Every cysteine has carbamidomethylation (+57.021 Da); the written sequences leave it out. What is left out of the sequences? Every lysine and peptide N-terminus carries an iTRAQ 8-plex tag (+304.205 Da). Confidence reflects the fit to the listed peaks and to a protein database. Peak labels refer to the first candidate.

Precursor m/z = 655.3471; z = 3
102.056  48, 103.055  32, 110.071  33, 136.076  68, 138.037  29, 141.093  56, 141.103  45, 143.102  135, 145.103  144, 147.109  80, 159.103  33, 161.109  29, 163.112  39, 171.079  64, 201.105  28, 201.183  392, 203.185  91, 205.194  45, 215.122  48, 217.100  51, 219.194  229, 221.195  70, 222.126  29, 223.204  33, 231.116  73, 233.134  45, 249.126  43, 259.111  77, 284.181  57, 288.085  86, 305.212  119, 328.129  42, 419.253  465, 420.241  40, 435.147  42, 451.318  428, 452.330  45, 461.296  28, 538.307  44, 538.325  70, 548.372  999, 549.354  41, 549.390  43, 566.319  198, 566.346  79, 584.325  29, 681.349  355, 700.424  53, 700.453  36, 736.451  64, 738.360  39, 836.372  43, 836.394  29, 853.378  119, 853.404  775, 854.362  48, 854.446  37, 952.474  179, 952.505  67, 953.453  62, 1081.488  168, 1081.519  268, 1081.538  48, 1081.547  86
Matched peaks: 451.318 = y1 +K; 548.372 = y2 +P; 736.451 = y4 +ST; 420.241 = b1 +D; 681.349 = b3 +FN; 738.360 = b4 +G; 853.404 = b5 +D; 952.474 = b6 +V; 1081.519 = b7 +E; 836.372 = b5-NH3; 102.056 = Imm-E; 305.212 = whole tag
Putative peptide: DFNGDVEFSTPK (prob. 99%)
Theoretical neutral mass: 1963.0148 Da
Protein match: B3 domain-containing protein (Ahy_B06g086045, A0A444YWI1)
Residues: 439-450
Protein's organism: Arachis hypogaea

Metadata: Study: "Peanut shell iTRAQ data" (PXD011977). Biological source: Arachis hypogaea. The sample: run type: fraction series; material: shell; extract: high-pH reversed-phase peptide fraction; itraq channels: mixed treatment conditions. Protein digestion was performed with trypsin. The peptides were measured on TripleTOF 5600.